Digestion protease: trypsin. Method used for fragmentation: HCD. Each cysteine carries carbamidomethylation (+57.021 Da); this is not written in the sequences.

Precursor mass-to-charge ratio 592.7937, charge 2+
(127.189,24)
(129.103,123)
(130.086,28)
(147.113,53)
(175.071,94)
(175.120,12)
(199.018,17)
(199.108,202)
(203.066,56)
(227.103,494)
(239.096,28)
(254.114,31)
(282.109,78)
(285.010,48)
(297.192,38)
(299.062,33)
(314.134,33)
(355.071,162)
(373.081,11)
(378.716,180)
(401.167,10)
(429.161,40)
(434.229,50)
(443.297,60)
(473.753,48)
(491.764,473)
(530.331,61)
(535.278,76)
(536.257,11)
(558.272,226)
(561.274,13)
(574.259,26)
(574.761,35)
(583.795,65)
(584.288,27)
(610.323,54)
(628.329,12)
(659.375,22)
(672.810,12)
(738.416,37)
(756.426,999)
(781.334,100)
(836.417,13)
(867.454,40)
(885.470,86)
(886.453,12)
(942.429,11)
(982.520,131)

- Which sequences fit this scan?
  DSPEPESPAKK (prob. 0.99)

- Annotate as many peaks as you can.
  756.426 [y7]; 227.103 [int(PE)]; 491.764 [y9++]; 199.108 [int(PE-CO)]; 378.716 [y7++]; 982.520 [y9]; 129.103 [y1-H2O]; 175.071 [a2]; 885.470 [y8]; 282.109 [b3-H2O]; 535.278 [y10++]; 530.331 [y5]; 443.297 [y4]; 203.066 [b2]; 610.323 [int(PESPAK)]; 147.113 [y1]; 434.229 [y8-H2O++]; 867.454 [y8-H2O]; 429.161 [b4]; 297.192 [int(PAK)]; 738.416 [y7-H2O]; 314.134 [int(SPE)]; 130.086 [y1-NH3]; 659.375 [y6]; 401.167 [a4]

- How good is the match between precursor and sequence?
  From the calculated m/z, 592.7933, an error of +0.6 ppm follows.

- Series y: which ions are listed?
  y1, y4, y5, y6, y7, y8, y9 and y10.

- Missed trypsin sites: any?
  1 (after K10).